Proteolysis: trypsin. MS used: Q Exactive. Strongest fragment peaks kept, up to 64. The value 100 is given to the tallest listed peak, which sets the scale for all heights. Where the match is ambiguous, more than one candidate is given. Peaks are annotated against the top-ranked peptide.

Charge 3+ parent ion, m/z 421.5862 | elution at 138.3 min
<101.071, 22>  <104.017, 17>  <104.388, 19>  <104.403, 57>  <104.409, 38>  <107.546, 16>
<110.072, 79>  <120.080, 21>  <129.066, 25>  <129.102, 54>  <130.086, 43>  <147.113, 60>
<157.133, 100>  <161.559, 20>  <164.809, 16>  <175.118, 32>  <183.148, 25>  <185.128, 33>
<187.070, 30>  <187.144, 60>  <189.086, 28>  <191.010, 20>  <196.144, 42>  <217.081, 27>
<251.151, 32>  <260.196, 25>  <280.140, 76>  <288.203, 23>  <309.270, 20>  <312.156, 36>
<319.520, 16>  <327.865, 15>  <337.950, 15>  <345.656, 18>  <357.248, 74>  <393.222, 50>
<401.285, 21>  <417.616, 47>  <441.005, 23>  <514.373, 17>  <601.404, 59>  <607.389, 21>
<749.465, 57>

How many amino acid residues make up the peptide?
12 residues in total.

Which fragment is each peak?
immonium H	110.07
y1-18	129.10
y1-17	130.09
y1	147.11
a2	157.13
b2	185.13
y2	260.20
internal AAH	280.14
y3	357.25
internal IAAH	393.22
y5	607.39
y7	749.47

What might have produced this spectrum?
1) LADTIAAHLPLK (prob. 99%)

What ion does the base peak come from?
What appears at m/z 157.133 is a2, namely the first 2 residues (LA), charge 1+, minus CO.

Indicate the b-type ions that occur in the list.
b2.

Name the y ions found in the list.
y1, y2, y3, y5 and y7.